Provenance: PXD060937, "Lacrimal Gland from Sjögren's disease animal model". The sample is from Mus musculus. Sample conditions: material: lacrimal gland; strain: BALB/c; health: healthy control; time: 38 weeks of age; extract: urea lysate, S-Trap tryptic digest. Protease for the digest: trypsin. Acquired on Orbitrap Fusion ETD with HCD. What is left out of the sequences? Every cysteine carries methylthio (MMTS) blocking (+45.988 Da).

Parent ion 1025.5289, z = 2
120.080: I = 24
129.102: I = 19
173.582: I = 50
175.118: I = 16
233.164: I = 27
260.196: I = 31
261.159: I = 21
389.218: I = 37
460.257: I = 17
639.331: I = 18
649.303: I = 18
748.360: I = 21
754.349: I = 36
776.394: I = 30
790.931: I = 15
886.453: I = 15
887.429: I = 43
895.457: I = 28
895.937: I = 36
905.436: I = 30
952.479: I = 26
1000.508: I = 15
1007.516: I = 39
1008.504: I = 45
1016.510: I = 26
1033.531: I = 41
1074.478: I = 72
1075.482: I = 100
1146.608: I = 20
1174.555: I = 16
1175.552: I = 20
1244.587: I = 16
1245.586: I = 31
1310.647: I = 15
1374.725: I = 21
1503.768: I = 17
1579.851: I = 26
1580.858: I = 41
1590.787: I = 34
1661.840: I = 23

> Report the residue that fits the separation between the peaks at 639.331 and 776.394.
The spacing of 137.063 matches histidine (H), whose residue mass is 137.059.

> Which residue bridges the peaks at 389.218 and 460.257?
The gap is 71.039, which matches alanine (A), residue mass 71.037.

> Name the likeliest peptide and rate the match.
- FLQASEDLLKEHYTDLK - 0.99

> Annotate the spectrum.
m/z 120.08: immonium F
m/z 129.10: y1-H2O
m/z 233.16: a2
m/z 260.20: y2
m/z 261.16: b2
m/z 389.22: b3
m/z 460.26: b4
m/z 639.33: y5
m/z 776.39: y6
m/z 886.45: y15-H2O 2+
m/z 895.46: y15 2+
m/z 895.94: b15 2+
m/z 905.44: y7
m/z 952.48: b16 2+
m/z 1000.51: b9-NH3
m/z 1016.51: parent-H2O 2+
m/z 1033.53: y8
m/z 1146.61: y9
m/z 1374.73: y11
m/z 1503.77: y12
m/z 1590.79: y13
m/z 1661.84: y14

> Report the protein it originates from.
Nucleoside diphosphate kinase A (Nme1, P15532), residues 40 to 56; it is shared, with other genes numbering 1.